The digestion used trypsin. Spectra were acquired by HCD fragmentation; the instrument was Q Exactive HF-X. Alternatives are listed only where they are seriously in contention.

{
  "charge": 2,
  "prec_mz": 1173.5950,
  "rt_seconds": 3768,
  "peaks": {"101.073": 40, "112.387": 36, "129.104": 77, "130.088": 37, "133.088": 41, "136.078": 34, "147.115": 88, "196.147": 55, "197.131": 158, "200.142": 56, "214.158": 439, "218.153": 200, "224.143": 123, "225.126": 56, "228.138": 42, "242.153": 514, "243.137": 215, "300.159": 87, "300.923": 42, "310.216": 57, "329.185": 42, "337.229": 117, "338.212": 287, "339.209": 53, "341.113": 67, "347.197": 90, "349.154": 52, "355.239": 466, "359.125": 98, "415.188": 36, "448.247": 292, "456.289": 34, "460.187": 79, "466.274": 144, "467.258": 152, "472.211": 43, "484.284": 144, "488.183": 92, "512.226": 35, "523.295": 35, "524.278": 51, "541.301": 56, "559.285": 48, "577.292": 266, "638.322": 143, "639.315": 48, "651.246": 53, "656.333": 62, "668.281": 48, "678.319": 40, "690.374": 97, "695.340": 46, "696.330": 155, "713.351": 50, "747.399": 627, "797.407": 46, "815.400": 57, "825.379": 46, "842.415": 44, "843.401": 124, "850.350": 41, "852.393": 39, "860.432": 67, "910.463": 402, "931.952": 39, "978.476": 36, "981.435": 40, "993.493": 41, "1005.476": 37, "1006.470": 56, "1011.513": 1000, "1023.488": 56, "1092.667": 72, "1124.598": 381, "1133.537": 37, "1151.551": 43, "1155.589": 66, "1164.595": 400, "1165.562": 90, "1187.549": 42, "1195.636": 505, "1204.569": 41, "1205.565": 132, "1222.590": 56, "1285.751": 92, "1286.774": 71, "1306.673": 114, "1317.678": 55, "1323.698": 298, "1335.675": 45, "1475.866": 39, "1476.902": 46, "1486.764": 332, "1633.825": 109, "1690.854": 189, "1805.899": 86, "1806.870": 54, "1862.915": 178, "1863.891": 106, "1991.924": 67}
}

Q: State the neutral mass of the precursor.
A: The value is 2345.175 Da, the product of (m/z − 1.00728) and 2.

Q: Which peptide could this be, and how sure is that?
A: QLLEGN[+0.9840]GFYQAITYGLETEAK (0.99)

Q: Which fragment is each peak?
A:
101.073 → a_1
129.104 → y_1-H2O
130.088 → y_1-NH3
136.078 → immonium Y
147.115 → y_1
200.142 → y_2-H2O
214.158 → a_2
218.153 → y_2
224.143 → b_2-H2O
225.126 → b_2-NH3
242.153 → b_2
243.137 → LE internal
300.159 → LEG internal
329.185 → y_3-H2O
337.229 → b_3-H2O
338.212 → b_3-NH3
347.197 → y_3
355.239 → b_3
359.125 → EGN[+0.9840]G internal
415.188 → LEGN[+0.9840] internal
448.247 → y_4
456.289 → a_4
466.274 → b_4-H2O
467.258 → b_4-NH3
484.284 → b_4
523.295 → b_5-H2O
524.278 → b_5-NH3
541.301 → b_5
559.285 → y_5-H2O
577.292 → y_5
638.322 → b_6-H2O
639.315 → b_6-NH3
656.333 → b_6
690.374 → y_6
695.340 → b_7-H2O
696.330 → b_7-NH3
713.351 → b_7
747.399 → y_7
842.415 → b_8-H2O
843.401 → b_8-NH3
860.432 → b_8
910.463 → y_8
931.952 → y_17(2+)
993.493 → y_9-H2O
1005.476 → b_9-H2O
1006.470 → b_9-NH3
1011.513 → y_9
1023.488 → b_9
1124.598 → y_10
1133.537 → b_10-H2O
1151.551 → b_10
1164.595 → prec-H2O(2+)
1195.636 → y_11
1204.569 → b_11-H2O
1205.565 → b_11-NH3
1222.590 → b_11
1306.673 → y_12-NH3
1317.678 → b_12-H2O
1323.698 → y_12
1335.675 → b_12
1486.764 → y_13
1633.825 → y_14
1690.854 → y_15
1805.899 → y_16
1862.915 → y_17

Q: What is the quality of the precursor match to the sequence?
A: Error in ppm: +13.9 (calculated m/z 1173.5786).

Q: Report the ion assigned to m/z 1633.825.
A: You are looking at y_14 at m/z 1633.825, which corresponds to the last 14 residues (FYQAITYGLETEAK), charge 1+.

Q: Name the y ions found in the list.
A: y1, y2, y3, y4, y5, y6, y7, y8, y9, y10, y11, y12, y13, y14, y15, y16 and y17.

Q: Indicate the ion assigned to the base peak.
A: m/z 1011.513 corresponds to y_9, i.e. the last 9 residues (TYGLETEAK), charge 1+.